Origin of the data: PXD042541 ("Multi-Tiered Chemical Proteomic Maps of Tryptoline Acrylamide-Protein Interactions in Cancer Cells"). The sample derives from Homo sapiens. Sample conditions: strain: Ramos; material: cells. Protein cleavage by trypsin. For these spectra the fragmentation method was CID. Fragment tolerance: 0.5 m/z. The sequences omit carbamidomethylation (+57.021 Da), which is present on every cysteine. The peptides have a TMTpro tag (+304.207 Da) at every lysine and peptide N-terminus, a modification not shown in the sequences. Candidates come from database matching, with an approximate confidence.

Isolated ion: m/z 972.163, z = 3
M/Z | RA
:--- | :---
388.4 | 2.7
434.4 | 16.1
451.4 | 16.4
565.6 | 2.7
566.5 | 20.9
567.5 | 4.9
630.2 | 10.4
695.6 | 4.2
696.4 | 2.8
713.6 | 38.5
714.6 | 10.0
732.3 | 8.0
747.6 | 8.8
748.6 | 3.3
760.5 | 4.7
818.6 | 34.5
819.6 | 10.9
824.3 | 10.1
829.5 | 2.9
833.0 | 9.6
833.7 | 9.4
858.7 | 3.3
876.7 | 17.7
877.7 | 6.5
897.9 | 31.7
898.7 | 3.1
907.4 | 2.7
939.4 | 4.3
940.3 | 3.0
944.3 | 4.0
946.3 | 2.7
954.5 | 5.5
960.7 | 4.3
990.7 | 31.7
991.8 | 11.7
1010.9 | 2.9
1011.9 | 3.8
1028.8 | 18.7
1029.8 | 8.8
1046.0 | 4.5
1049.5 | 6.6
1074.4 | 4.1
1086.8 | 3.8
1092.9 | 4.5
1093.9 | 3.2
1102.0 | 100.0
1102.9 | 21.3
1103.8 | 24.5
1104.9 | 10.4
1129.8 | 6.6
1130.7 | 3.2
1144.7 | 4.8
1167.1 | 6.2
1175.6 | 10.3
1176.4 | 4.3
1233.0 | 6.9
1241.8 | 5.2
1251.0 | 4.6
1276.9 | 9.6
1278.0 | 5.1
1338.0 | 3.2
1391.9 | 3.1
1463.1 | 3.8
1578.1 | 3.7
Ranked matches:
1) EPSEAPITFDADSFLNYFDK: 0.99
Molecular formula: C122[13C]14H198N24[15N]4O42
Calculated mass: 2913.4570 Da
Bonds covered: 16 of 19
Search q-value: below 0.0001
Protein's organism: Homo sapiens
Order taken from the database: P2-E4, P6-I7
What each peak is:
434.4 → b1
451.4 → y1
566.5 → y2
567.5 → y2 13C
695.6 → y3-H2O
713.6 → y3
714.6 → y3 13C
732.3 → b11 2+
747.6 → b4
748.6 → b4 13C
818.6 → b5
819.6 → b5 13C
824.3 → b13-H2O 2+
833.0 → b13 2+
858.7 → y4-H2O
876.7 → y4
877.7 → y4 13C
897.9 → b14-H2O 2+
944.3 → y13 2+
990.7 → y5
991.8 → y5 13C
1028.8 → b7
1029.8 → b7 13C
1049.5 → y15 2+
1086.8 → y6-NH3
1102.0 → b17 2+
1103.8 → y6
1104.9 → y6 13C
1129.8 → b8
1130.7 → b8 13C
1251.0 → y7
1276.9 → b9
1278.0 → b9 13C
1338.0 → y8
1391.9 → b10
1578.1 → b12